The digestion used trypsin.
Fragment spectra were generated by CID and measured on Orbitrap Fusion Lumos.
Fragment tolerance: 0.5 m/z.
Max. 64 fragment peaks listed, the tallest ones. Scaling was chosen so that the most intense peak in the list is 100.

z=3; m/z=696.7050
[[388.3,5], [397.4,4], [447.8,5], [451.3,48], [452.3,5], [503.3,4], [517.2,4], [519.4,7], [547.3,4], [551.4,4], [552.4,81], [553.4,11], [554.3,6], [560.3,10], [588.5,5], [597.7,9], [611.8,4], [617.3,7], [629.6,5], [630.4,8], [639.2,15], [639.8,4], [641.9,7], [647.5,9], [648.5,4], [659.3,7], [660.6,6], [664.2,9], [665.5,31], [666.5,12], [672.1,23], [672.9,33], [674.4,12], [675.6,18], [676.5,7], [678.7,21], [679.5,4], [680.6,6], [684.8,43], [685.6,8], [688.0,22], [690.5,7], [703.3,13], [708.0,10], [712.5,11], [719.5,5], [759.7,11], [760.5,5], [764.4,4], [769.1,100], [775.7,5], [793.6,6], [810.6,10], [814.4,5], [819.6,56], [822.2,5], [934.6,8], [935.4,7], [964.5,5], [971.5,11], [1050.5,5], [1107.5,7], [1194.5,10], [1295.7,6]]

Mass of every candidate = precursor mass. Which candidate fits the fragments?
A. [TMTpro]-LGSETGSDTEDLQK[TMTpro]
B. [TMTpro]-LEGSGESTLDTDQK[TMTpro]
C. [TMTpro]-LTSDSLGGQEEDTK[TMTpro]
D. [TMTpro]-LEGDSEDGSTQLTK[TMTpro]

Best fit: D

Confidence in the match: 99%
Annotation: y1 = 451.3, y2 = 552.4, y3 = 665.5, y4 = 793.6, y4++ = 397.4, y5++ = 447.8, y9++ = 641.9, b2 = 547.3, b4 = 719.5, b7 = 1050.5, b8 = 1107.5, b9 = 1194.5, b9++ = 597.7, b10 = 1295.7, b11++ = 712.5, b12++ = 769.1, b13++ = 819.6, y3-H2O = 647.5, b11-H2O++ = 703.3, b13-H2O++ = 810.6, a2 = 519.4, y1 13C = 452.3, y2 13C = 553.4, y3-H2O 13C = 648.5, y3 13C = 666.5